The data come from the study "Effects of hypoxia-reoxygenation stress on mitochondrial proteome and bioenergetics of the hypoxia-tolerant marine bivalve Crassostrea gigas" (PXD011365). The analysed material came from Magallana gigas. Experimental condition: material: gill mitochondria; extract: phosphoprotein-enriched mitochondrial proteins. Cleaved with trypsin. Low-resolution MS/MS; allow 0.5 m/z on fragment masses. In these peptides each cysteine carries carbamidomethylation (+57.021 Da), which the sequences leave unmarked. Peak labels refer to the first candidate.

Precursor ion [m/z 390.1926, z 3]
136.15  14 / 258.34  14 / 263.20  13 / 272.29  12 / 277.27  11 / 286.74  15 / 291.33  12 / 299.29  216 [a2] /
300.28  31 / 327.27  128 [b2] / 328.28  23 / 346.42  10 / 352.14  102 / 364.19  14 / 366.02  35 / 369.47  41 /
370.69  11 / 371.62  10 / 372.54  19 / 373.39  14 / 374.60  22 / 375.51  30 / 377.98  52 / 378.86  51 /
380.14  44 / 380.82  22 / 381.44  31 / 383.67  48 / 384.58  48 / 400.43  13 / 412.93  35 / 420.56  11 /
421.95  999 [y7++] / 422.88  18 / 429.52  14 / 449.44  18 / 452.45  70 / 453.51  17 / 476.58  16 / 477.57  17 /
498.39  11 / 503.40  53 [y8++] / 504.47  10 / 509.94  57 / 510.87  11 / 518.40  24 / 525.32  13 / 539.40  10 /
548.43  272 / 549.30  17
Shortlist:
1. YYPTEDKPR (99%)
Modifications: none
Calculated monoisotopic mass: 1167.5560 Da
Explained intensity: 50%
Observed mass: 1167.556 Da
Residues whose order the peaks leave open: P3-R9